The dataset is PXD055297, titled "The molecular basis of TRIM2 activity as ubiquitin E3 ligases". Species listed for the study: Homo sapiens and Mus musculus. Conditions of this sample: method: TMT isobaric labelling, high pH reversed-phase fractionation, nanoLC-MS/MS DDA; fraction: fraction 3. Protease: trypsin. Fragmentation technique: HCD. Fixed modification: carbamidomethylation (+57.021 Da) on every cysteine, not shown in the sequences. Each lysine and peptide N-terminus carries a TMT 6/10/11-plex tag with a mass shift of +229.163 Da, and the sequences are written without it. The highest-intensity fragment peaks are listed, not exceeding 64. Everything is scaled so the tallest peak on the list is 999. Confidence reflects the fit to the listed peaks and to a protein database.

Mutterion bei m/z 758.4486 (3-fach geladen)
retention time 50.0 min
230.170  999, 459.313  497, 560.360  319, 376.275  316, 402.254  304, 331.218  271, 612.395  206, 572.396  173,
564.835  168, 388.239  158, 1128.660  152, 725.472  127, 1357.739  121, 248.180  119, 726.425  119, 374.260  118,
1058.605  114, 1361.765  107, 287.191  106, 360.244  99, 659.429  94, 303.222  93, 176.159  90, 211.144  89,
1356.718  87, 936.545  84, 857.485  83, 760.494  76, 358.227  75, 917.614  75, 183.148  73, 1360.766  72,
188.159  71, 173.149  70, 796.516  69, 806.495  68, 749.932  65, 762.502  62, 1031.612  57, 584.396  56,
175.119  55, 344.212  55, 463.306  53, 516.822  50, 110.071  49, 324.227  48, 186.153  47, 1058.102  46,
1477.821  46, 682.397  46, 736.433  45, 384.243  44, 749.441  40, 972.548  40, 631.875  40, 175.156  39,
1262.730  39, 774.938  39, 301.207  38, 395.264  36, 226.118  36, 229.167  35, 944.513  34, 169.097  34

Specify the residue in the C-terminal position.
Lysine [K].

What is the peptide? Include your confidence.
TAPLLANTTEDKPSK
Confidence: near certain

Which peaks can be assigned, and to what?
376.275: y1, 463.306: y2, 560.360: y3, 917.614: y4, 459.313: y4^2, 516.822: y5^2, 1262.730: y7, 631.875: y7^2, 682.397: y8^2, 1477.821: y9, 774.938: y10^2, 936.545: y13^2, 331.218: b1, 402.254: b2, 612.395: b4, 725.472: b5, 796.516: b6, 1356.718: b11, 857.485: b12^2, 384.243: b2-H2O, 303.222: a1, 374.260: a2, 584.396: a4, 169.097: internal-AP, 183.148: internal-PL-CO, 211.144: internal-PL, 324.227: internal-PLL, 395.264: internal-APLL, 230.170: tag ion

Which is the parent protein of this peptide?
Serine/threonine-protein phosphatase 4 regulatory subunit 3A (PPP4R3A, Q6IN85, Homo sapiens), residues 486 to 500 (not unique: other genes encoding it, 1).